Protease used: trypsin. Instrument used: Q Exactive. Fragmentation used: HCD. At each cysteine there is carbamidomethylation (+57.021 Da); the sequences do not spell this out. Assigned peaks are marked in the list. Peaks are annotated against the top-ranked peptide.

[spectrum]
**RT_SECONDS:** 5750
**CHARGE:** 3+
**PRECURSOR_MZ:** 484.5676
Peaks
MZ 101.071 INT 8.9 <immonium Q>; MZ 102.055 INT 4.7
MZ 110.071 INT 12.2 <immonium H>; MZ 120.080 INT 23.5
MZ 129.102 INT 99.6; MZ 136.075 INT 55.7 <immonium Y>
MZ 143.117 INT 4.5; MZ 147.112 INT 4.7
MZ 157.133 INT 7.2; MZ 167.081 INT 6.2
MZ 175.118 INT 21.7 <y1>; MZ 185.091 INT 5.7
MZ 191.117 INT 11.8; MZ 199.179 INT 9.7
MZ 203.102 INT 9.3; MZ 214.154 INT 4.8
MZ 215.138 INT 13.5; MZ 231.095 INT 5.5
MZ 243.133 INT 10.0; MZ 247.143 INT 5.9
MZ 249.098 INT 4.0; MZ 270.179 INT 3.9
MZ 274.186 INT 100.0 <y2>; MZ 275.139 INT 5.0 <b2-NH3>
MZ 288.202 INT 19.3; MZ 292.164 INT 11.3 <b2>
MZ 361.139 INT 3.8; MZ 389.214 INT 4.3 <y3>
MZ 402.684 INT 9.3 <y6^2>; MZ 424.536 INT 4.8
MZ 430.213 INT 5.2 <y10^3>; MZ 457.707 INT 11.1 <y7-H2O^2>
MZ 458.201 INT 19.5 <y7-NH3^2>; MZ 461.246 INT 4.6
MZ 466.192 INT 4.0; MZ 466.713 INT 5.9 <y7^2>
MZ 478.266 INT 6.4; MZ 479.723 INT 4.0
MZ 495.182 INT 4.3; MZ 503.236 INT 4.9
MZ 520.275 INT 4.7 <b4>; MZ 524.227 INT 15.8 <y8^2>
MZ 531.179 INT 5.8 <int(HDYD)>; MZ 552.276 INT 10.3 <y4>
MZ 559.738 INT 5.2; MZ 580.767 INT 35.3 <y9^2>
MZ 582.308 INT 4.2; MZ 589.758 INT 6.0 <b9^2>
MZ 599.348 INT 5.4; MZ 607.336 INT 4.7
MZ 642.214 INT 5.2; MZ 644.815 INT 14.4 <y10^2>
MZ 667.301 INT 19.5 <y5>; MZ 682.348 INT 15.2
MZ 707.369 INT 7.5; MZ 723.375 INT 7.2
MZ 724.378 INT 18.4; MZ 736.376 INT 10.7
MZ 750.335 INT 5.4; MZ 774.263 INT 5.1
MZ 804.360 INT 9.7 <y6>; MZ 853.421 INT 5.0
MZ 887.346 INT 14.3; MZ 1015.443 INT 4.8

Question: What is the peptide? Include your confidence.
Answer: YKIDQHDYDVR
Match confidence: very high
Other contenders: nothing close